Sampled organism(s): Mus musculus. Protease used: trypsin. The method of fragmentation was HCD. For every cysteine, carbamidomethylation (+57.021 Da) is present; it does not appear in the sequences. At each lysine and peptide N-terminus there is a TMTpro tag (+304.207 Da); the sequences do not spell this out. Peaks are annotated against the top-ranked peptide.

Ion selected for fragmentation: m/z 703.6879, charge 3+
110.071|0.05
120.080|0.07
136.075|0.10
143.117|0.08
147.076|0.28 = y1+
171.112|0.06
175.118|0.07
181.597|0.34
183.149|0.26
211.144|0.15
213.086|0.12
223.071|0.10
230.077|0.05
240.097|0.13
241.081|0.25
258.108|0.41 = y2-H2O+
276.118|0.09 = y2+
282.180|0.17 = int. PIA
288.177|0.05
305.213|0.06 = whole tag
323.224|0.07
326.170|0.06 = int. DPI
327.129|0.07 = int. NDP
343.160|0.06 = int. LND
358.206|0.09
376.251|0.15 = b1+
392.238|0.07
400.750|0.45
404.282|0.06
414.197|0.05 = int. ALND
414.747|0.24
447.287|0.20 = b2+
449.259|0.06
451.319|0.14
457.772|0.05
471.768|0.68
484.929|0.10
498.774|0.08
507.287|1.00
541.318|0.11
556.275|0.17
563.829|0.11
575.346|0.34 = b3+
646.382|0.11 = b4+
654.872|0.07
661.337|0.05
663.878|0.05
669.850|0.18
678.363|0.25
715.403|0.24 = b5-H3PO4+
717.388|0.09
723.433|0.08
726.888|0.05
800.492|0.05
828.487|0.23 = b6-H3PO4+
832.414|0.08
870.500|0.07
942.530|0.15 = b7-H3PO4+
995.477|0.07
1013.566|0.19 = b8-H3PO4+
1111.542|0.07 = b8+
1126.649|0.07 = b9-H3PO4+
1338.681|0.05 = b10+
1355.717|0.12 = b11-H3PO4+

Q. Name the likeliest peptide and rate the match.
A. AAQAS(ph)LNALNDPIAVEQ (99%)

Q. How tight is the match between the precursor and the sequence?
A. The error is -2.7 ppm relative to the theoretical m/z of 703.6898.